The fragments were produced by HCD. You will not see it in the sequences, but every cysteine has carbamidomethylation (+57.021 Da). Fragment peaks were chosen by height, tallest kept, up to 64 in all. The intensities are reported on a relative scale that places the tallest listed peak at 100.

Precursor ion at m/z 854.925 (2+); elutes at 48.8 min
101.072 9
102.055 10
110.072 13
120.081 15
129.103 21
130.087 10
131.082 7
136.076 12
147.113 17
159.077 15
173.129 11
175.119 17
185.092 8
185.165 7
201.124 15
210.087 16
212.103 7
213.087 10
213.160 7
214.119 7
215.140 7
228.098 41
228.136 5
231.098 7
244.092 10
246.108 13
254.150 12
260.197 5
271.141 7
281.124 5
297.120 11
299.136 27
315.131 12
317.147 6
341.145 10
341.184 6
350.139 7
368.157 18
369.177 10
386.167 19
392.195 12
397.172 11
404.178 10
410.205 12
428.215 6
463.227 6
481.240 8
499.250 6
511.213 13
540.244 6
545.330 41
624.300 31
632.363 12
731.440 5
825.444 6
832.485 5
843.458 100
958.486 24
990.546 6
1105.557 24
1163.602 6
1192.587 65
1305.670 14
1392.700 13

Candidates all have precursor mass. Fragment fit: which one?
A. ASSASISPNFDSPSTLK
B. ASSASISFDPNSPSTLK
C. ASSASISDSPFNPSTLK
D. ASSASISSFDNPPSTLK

ASSASISFDPNSPSTLK (B).

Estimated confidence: high, 99%
Peaks accounted for: y8 = 843.46, y11 = 1192.59, b3-H2O = 228.10, y5 = 545.33, b4-H2O = 299.14, y9 = 958.49, y10 = 1105.56, y1-H2O = 129.10, b5-H2O = 386.17, y1 = 147.11, int. SI = 201.12, b2 = 159.08, F immonium = 120.08, y12 = 1305.67, y13 = 1392.70, b3 = 246.11, y6 = 632.36, int. SI-CO = 173.13, int. DP = 213.09, b5 = 404.18, y1-NH3 = 130.09, int. SP = 185.09, a2 = 131.08, int. TL = 215.14, int. PN = 212.10, y8-H2O = 825.44, b6-H2O = 499.25, b4 = 317.15, y2 = 260.20